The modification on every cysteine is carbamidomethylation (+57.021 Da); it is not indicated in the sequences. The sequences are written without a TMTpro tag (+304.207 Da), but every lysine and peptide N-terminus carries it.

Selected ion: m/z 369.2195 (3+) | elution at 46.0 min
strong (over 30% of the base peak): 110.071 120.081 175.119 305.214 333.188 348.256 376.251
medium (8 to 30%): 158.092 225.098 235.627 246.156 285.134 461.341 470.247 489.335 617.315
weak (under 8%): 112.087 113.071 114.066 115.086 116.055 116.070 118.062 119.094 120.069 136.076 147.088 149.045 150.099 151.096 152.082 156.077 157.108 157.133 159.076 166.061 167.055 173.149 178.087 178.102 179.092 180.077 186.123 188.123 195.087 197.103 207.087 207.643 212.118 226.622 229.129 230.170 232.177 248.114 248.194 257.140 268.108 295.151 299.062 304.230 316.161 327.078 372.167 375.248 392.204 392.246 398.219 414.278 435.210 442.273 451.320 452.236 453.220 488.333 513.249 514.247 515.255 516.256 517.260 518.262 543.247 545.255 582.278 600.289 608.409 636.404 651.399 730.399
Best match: ALFHSAR (very high)
Formula: C44[13C]7H81N13[15N]2O12
Matched intensity: 81%
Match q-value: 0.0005
Measured neutral mass: 1104.637 Da
Order not shown by the fragments: none
Peak assignments: 110.071 = Imm-H, 112.087 = Imm-R-NH3, 120.081 = Imm-F, 157.108 = y1-H2O, 158.092 = y1-NH3, 159.076 = SA internal, 175.119 = y1, 197.103 = HS-CO internal, 207.087 = HS-H2O internal, 225.098 = HS internal, 226.622 = y4-H2O²⁺, 229.129 = y2-NH3, 235.627 = y4²⁺, 246.156 = y2, 257.140 = FH-CO internal, 285.134 = FH internal, 305.214 = cleaved tag, 316.161 = y3-NH3, 333.188 = y3, 348.256 = a1, 372.167 = FHS internal, 376.251 = b1, 398.219 = LFH internal, 452.236 = y4-H2O, 453.220 = y4-NH3, 461.341 = a2, 470.247 = y4, 489.335 = b2, 600.289 = y5-NH3, 608.409 = a3, 617.315 = y5, 636.404 = b3, 730.399 = y6

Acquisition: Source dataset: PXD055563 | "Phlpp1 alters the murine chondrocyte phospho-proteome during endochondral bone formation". Sample: Mus musculus. Conditions of this sample: material: chondrocytes; extract: total protein (unenriched); fraction: 02. The proteins were cleaved with trypsin. Instrument of acquisition: Orbitrap Fusion Lumos.